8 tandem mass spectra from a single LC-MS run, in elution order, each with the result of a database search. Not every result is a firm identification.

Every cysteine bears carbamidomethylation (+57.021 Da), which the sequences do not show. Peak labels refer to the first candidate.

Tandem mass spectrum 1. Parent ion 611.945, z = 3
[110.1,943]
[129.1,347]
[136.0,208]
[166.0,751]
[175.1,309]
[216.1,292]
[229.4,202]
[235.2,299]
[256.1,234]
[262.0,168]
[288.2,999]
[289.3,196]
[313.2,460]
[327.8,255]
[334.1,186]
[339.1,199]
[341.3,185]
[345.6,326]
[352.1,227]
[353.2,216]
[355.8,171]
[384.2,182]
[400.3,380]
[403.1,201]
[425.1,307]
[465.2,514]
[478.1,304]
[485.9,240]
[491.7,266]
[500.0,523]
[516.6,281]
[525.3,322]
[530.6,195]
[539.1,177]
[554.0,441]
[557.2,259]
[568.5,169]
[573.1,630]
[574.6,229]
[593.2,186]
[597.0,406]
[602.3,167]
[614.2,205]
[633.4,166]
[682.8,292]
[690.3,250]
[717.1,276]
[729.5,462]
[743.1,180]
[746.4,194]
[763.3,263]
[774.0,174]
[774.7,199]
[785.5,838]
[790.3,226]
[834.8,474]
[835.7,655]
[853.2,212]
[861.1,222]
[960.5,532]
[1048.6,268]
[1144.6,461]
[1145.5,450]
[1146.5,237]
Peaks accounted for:
175.1 y1 +R
288.2 y2 +L
403.1 y3 +D
500.0 y4 +P
614.2 y5 +N
960.5 y8 +GEC
1144.6 y10 +PS
573.1 y10²⁺
743.1 y13²⁺ +KPD
834.8 y15²⁺ +PS
166.0 b1 +[+27.9949]-H
690.3 b6
345.6 b6²⁺
530.6 b10²⁺
774.0 b14²⁺
554.0 b15³⁺ +L
235.2 a2
478.1 b13³⁺ or b4
557.2 b5-H2O or y15³⁺
110.1 imm H
Proposed sequence: [+27.9949]-HPSKPDPSGECNPDLR 0.90
Bond coverage: 10 of 15; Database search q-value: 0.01; From protein: Histone-binding protein RBBP4 (RBBP4, Q09028); Protein positions: 157-172

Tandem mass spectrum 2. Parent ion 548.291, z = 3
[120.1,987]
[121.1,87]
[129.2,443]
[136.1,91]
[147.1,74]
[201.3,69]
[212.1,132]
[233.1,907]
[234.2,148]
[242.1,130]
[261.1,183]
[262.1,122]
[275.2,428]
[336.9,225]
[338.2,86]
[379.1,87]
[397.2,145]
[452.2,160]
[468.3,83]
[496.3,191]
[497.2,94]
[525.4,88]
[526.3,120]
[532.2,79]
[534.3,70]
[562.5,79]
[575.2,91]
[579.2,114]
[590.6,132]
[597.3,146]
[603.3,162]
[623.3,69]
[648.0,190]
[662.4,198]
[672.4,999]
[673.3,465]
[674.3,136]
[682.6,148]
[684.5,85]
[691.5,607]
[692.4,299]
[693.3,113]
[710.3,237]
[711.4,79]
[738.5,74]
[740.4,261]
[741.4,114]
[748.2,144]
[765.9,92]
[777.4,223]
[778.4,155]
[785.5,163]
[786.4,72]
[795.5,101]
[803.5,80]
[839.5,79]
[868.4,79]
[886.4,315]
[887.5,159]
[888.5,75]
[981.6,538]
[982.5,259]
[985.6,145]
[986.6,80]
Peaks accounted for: nothing assigned
Proposed sequence: unidentified

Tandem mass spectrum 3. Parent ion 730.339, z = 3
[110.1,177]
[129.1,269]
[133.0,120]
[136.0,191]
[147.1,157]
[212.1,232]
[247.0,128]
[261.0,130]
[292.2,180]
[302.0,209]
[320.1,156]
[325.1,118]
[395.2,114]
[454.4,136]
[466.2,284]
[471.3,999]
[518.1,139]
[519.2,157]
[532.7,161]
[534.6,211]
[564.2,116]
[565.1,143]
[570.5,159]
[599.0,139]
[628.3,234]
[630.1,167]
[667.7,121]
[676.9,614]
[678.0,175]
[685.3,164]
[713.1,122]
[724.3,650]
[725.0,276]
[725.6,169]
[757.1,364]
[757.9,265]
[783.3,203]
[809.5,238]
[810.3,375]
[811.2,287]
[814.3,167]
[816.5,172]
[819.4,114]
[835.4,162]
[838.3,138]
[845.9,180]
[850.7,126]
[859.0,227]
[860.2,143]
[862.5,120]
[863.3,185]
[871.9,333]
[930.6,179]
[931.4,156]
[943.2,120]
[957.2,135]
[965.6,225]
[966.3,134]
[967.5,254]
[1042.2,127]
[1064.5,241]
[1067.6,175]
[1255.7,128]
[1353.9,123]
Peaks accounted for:
147.1 y1 +K
471.3 y4 +PNI
570.5 y5 +V
685.3 y6 +D
816.5 y7 +M
930.6 y8 +N
1067.6 y9 +H
534.6 y9²⁺
1255.7 y11 +ST
628.3 y11²⁺
676.9 y12²⁺ +P
757.1 y13²⁺ +C
320.1 b2 +[+27.9949]-KY
564.2 b4 +ED
630.1 b10²⁺
810.3 b13²⁺ +NMD
965.6 b16²⁺ +VPN
819.4 b6-H2O
292.2 a2
129.1 a1 or y1-H2O
724.3 precursor-H2O³⁺
110.1 imm H
136.0 imm Y
Proposed sequence: [+27.9949]-KYEDICPSTHNMDVPNIK 0.45 / K[+27.9949]YEDICPSTHNMDVPNIK 0.05
Same sequence; the site is what is uncertain.

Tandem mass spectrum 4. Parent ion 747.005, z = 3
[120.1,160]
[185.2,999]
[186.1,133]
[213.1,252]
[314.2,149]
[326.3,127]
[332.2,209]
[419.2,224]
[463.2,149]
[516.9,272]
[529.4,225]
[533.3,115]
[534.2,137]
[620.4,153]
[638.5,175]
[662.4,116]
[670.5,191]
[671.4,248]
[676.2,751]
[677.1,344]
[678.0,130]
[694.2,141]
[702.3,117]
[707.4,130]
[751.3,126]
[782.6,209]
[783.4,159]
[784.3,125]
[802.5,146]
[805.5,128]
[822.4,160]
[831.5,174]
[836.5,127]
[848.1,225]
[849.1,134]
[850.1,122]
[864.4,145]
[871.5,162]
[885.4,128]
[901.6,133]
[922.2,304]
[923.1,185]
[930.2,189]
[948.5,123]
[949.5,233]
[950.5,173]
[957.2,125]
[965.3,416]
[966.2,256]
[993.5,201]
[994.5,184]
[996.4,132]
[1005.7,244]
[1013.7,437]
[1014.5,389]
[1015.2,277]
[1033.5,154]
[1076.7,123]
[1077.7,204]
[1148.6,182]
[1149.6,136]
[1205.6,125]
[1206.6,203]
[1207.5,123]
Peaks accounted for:
419.2 y5
534.2 y6 +N[+0.9840]
671.4 y7 +H
1033.5 y10 +FTN
1148.6 y11 +D
1205.6 y12 +G
922.2 y17²⁺
965.3 y18²⁺ +S
1013.7 y19²⁺ +P
676.2 y19³⁺
213.1 b2 +VI
1206.6 b11
185.2 a2
120.1 imm F
1149.6 y11 isotope
1207.5 b11 isotope
Proposed sequence: VIPSFMCQAGDFTNHN[+0.9840]GTGGK 0.45 / VIPSFMCQAGDFTNHNGTGGK with an M+1 precursor 0.20 / VIPSFMCQAGDFTN[+0.9840]HNGTGGK 0.15 / VIPSFMCQ[+0.9840]AGDFTNHNGTGGK 0.05
From protein: Peptidyl-prolyl cis-trans isomerase F, mitochondrial (PPIF, P30405); Protein positions: 98-118

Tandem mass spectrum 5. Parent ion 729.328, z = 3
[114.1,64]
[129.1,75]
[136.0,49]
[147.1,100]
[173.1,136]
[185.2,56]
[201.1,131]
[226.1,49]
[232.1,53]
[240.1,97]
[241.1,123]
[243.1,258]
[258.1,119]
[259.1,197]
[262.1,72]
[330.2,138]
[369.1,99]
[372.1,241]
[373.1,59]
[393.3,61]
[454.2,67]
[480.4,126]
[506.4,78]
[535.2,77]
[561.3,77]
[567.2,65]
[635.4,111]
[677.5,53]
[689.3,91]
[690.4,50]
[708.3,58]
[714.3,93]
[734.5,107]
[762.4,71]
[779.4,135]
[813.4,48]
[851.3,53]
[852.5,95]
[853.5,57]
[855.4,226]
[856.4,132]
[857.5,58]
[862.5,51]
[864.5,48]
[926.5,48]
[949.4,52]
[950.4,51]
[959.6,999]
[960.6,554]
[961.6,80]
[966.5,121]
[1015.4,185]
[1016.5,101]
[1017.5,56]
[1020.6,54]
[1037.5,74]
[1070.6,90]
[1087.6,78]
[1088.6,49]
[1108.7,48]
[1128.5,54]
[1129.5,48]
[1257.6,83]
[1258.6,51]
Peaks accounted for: nothing assigned
Proposed sequence: unassigned

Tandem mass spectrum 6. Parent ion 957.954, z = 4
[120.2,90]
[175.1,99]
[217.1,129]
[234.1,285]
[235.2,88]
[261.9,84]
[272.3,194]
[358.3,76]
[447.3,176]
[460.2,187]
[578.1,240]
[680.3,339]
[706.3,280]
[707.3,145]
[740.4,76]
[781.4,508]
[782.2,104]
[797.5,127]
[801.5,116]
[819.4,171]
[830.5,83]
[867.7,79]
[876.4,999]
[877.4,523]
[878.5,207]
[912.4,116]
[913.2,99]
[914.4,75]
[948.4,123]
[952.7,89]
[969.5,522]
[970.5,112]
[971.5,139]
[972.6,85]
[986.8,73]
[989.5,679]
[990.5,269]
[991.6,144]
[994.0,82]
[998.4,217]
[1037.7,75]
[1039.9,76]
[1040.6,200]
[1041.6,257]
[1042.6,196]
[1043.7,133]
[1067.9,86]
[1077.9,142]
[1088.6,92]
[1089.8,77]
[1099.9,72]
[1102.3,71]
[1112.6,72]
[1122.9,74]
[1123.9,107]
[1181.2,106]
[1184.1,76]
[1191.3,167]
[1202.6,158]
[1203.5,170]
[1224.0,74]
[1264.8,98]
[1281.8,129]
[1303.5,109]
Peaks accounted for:
175.1 y1 +R
272.3 y2 +P
460.2 y4 +GM
680.3 y6 +GY
781.4 y7 +T
912.4 y8 +M
969.5 y9 +G
1040.6 y10 +A
1122.9 y32³⁺
578.1 b5
706.3 b6 +Q
819.4 b7 +L
1037.7 b19²⁺
1224.0 b22²⁺ +TNR[+0.9840]
1123.9 b32³⁺
1112.6 y22-H2O²⁺
234.1 a2
120.2 imm F
707.3 b6 isotope
782.2 y7 isotope
970.5 y9 isotope
Proposed sequence: NFSDNQLQEGKNVIGLQMGTNR[+0.9840]GASQAGMTGYGMPR 0.35 / NFSDNQLQEGKNVIGLQMGTN[+0.9840]RGASQAGMTGYGMPR 0.20 / NFSDNQLQEGKN[+0.9840]VIGLQMGTNRGASQAGMTGYGMPR 0.10 / NFSDNQLQ[+0.9840]EGKNVIGLQMGTNRGASQAGMTGYGMPR 0.05
Same sequence; the site is what is uncertain.

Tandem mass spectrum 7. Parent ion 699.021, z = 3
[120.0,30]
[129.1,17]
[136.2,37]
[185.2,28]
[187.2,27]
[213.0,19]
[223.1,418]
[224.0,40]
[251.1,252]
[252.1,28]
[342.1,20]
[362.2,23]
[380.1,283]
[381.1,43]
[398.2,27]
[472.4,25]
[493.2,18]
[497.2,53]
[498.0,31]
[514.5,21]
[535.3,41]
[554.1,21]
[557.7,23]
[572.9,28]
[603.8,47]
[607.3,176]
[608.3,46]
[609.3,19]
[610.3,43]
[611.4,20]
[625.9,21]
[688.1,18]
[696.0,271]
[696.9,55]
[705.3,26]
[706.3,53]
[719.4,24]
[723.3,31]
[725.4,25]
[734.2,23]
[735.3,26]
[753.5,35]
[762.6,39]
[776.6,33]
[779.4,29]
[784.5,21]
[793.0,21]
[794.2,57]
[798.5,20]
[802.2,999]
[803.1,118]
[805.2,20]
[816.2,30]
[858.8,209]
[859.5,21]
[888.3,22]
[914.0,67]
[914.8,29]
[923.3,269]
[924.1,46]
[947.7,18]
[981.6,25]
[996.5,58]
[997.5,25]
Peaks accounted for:
607.3 y4
779.4 y6 +GN[+0.9840]
696.0 y12²⁺
753.5 y13²⁺ +D
802.2 y14²⁺ +P
858.8 y15²⁺ +L
923.3 y16²⁺ +E
251.1 b2 +SY
380.1 b3 +E
493.2 b4 +L
223.1 a2
120.0 imm F
136.2 imm Y
381.1 b3 isotope
608.3 y4 isotope
Proposed sequence: SYELPDGQVITIGN[+0.9840]ERFR 0.90
Bond coverage: 7 of 17

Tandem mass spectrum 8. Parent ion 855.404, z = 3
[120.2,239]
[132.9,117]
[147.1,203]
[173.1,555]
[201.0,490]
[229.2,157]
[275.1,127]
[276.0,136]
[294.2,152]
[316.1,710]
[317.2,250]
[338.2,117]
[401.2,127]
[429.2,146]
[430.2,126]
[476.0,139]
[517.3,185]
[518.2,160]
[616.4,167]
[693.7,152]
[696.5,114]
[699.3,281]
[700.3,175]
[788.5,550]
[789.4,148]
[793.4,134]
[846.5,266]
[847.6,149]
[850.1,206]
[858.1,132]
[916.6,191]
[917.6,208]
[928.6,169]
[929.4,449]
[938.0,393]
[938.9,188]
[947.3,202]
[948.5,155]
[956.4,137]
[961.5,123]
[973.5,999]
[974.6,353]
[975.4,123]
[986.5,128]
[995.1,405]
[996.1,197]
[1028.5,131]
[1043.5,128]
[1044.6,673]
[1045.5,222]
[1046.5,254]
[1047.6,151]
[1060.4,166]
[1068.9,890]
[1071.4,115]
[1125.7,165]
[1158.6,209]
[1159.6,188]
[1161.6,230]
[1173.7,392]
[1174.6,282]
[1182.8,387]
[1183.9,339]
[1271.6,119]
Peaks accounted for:
147.1 y1 +K
294.2 y2 +F
928.6 y7
1043.5 y8 +D
1158.6 y9 +N[+0.9840]
1271.6 y10 +L
693.7 y11²⁺ +N
793.4 y13²⁺ +VT
858.1 y14²⁺ +E
938.0 y15²⁺ +C
995.1 y16²⁺ +N
1068.9 y17²⁺ +F
1182.8 y19²⁺ +DL
201.0 b2 +SL
316.1 b3 +D
429.2 b4 +L
1173.7 y19-H2O²⁺
173.1 a2
401.2 a4
120.2 imm F
1159.6 y9 isotope
Proposed sequence: SLDLFNCEVTNLN[+0.9840]DYRESVFK 0.80

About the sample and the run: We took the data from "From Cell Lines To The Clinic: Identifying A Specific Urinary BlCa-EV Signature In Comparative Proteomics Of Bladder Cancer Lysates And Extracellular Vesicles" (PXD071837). Taxonomy: Homo sapiens. The digesting enzyme was trypsin. These are HCD spectra acquired on Orbitrap Eclipse. MS2 resolution: low (0.5 m/z tolerance).